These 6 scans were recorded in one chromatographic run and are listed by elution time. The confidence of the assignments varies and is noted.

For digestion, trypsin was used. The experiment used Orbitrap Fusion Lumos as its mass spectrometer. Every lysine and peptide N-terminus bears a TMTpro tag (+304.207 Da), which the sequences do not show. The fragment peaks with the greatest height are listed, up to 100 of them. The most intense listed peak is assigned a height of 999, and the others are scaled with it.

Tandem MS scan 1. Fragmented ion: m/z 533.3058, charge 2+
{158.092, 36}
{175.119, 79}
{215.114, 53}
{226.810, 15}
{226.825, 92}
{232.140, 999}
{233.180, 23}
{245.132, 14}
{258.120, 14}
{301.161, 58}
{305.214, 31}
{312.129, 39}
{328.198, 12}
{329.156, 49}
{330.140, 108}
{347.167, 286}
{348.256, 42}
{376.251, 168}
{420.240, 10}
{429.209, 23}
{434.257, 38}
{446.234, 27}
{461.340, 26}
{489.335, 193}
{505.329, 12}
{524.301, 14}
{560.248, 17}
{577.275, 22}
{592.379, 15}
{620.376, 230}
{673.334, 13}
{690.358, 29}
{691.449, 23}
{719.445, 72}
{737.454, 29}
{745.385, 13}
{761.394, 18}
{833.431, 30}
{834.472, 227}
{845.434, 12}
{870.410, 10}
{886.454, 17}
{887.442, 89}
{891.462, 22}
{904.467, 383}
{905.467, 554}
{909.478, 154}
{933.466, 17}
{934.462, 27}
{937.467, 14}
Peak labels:
y1	175.12
y2	232.14
y3	347.17
y4	446.23
y5	577.28
y6	690.36
b1	376.25
b2	489.34
b3	620.38
b4	719.45
b5	834.47
y1-NH3	158.09
y2-NH3	215.11
y3-H2O	329.16
y3-NH3	330.14
y4-NH3	429.21
y5-NH3	560.25
y6-NH3	673.33
a1	348.26
a2	461.34
a3	592.38
a4	691.45
parent-H2O++	524.30
internal IM	245.13
intact tag	305.21
Leading candidate: AIMVN(deam)GR
Confidence: 99%
Molecular formula: C39[13C]7H81N11[15N]2O13S
Precursor mass error: -0.2 ppm
Bond coverage: 6 of 6

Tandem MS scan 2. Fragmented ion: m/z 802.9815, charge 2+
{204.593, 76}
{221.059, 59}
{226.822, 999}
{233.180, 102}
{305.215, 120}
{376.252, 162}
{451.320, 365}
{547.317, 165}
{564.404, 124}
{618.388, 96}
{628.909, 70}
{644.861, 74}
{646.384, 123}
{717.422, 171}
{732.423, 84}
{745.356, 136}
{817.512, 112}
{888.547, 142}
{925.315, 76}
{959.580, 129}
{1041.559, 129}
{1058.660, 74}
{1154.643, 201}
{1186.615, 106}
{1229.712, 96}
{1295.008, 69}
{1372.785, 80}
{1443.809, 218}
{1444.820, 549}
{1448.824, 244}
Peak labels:
y1	451.32
y2	564.40
y5	817.51
y6	888.55
y7	959.58
y8	1058.66
y10	1229.71
b1	376.25
b3	547.32
b4	646.38
b5	717.42
b9	1041.56
b10	1154.64
a4	618.39
intact tag	305.22
Leading candidate: AGNVAAD(-h2o)GVIK
Confidence: 85%
Molecular formula: C59[13C]14H123N15[15N]4O20
Precursor mass error: -3.6 ppm
Bond coverage: 7 of 10

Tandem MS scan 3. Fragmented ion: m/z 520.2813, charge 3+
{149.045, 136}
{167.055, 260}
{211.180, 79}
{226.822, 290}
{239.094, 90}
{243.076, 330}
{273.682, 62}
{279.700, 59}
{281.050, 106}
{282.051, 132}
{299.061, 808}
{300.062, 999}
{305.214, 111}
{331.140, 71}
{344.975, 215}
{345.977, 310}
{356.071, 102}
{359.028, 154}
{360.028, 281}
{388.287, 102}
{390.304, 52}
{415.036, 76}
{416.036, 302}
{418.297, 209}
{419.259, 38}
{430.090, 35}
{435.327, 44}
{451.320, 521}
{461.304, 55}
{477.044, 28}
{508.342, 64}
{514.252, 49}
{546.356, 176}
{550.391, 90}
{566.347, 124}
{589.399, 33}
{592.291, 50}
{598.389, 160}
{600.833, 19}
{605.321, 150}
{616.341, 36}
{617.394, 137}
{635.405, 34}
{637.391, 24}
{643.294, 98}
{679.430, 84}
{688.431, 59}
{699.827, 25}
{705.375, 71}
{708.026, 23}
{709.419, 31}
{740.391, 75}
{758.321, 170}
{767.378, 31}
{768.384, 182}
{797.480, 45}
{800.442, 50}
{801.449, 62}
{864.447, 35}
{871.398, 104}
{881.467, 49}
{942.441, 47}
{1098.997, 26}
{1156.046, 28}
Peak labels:
y3	514.25
y4	643.29
y5	758.32
y6	871.40
y7	942.44
b1	418.30
b2	546.36
b3	617.39
b4	688.43
a1	390.30
a3	589.40
intact tag	305.21
Leading candidate: IQAALDEW(ox)HR
Confidence: 35%
Runners-up: IQAALDEWH(ox)R (prob. 5%)
Too few site-determining ions to place the modification firmly.

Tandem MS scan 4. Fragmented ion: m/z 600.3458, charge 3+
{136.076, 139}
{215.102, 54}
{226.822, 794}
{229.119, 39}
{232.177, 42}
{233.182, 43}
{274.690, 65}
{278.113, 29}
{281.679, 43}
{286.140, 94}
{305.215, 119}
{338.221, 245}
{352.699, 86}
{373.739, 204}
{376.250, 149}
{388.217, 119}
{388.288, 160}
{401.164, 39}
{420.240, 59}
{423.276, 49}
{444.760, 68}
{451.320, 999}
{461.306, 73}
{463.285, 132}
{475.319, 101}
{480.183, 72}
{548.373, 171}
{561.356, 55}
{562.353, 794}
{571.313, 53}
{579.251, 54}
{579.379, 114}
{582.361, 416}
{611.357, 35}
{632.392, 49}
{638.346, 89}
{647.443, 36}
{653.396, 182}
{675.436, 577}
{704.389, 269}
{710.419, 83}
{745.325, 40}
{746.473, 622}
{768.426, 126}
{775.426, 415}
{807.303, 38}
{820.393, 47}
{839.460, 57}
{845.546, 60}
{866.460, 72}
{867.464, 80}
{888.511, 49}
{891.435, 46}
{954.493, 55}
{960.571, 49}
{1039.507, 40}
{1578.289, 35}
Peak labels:
y1	451.32
y2	582.36
y3	653.40
y4	768.43
y5	839.46
y5++	420.24
y6	954.49
b2	463.29
b3	562.35
b4	675.44
b5	746.47
b6	845.55
b7	960.57
a4	647.44
internal VD	215.10
internal AVD	286.14
internal VDAN(deam)	401.16
intact tag	305.22
Leading candidate: GTVIAVDAN(deam)AMK
Confidence: 99%
Molecular formula: C66[13C]14H137N15[15N]4O24S
Precursor mass error: +0.0 ppm
Bond coverage: 10 of 11

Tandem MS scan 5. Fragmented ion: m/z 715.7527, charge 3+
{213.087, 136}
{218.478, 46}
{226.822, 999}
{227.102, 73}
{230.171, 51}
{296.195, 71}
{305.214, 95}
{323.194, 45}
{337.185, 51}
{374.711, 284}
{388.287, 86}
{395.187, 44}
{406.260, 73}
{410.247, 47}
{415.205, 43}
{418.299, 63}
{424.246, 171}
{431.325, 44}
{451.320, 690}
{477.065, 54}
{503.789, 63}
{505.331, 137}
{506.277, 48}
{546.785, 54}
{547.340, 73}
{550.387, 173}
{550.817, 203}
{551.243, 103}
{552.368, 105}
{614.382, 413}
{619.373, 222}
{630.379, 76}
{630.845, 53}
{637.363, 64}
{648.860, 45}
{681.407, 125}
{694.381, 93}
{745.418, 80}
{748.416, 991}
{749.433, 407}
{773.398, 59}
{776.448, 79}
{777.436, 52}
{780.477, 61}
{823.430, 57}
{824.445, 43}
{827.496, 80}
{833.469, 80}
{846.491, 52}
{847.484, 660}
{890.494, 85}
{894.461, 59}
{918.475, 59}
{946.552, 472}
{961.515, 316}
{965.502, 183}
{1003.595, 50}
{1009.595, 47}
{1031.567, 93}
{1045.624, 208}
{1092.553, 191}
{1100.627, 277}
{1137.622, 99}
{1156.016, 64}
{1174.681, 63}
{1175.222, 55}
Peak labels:
y1	451.32
y2	550.39
y5	890.49
y7	1100.63
y7++	550.82
b1	406.26
b2	505.33
b3	619.37
b4	748.42
b5	847.48
b6	946.55
b7	1045.62
y4-NH3	776.45
internal VVP	296.20
internal PIN(-nh3)QD	551.24
intact tag	305.21
Leading candidate: TVNEVVVPIN(-nh3)QDVK
Confidence: 40%
Runners-up: TVNEVVVPINQ(-nh3)DVK (prob. 25%)
Too few site-determining ions to place the modification firmly.

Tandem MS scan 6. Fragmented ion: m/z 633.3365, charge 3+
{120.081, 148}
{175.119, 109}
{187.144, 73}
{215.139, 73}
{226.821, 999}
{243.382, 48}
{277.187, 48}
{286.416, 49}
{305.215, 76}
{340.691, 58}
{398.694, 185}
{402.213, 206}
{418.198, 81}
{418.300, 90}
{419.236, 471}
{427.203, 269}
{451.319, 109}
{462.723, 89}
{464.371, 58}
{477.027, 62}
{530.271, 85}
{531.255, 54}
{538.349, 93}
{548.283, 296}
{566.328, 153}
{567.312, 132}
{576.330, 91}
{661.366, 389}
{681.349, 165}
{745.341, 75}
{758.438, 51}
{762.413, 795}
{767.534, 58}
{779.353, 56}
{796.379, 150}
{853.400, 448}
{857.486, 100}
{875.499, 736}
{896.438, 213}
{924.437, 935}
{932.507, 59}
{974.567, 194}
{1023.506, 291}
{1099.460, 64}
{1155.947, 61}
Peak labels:
y1	175.12
y3	419.24
y4	548.28
y5	661.37
y6	762.41
y7	875.50
y8	974.57
b2	566.33
b3	681.35
b4	796.38
b5	853.40
b6	924.44
b7	1023.51
y3-NH3	402.21
y4-H2O	530.27
y4-NH3	531.26
y7-H2O	857.49
b4-NH3	779.35
a6	896.44
internal LT-CO	187.14
internal LT	215.14
imm F	120.08
intact tag	305.22
Leading candidate: NFN(deam)DGAVLTIEPFR
Confidence: 60%
Runners-up: N(deam)FNDGAVLTIEPFR (prob. 40%)
Too few site-determining ions to place the modification firmly.